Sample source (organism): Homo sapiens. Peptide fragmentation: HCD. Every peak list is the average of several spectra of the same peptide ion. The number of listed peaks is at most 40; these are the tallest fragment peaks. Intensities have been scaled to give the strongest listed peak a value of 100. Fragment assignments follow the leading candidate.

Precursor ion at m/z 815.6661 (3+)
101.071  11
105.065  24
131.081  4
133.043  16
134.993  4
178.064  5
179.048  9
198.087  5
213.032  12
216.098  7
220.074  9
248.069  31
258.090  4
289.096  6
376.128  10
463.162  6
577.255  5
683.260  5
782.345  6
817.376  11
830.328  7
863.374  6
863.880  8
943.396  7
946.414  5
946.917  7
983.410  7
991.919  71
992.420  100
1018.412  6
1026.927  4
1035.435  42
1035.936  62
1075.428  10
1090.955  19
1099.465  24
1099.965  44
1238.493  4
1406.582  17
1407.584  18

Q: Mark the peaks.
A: 179.048 = y1 +C[+57.0215] | 683.260 = y5 | 830.328 = y6 +F | 1018.412 = y8 +ST | 1075.428 = y9 +G | 1238.493 = y10 +Y | 1406.582 = y12 +PA | 863.374 = y14^2+ +YR | 943.396 = y15^2+ +C[+57.0215] | 991.919 = y16^2+ +P | 1035.435 = y17^2+ +S | 1099.465 = y18^2+ +Q | 248.069 = b2 +SC[+57.0215] | 376.128 = b3 +Q | 463.162 = b4 +S | 983.410 = y16-NH3^2+ | 1026.927 = y17-NH3^2+ | 1090.955 = y18-NH3^2+ | 220.074 = a2 | 198.087 = QS-H2O internal | 216.098 = QS internal | 258.090 = PC[+57.0215] internal | 289.096 = C[+57.0215]Q internal | 577.255 = PC[+57.0215]YR internal | 101.071 = immonium Q | 133.043 = immonium C(cam) | 863.880 = y14^2+ 13C | 992.420 = y16^2+ 13C | 1035.936 = y17^2+ 13C | 1099.965 = y18^2+ 13C | 1407.584 = y12 13C

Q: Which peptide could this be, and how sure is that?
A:
#1 SC[+57.0215]QSPC[+57.0215]YRPAYGSTFC[+57.0215]RSTC[+57.0215] - 0.99

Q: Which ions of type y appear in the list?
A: y1, y5, y6, y8, y9, y10, y12, y14, y15, y16, y17 and y18.

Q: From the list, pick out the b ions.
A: b2, b3 and b4.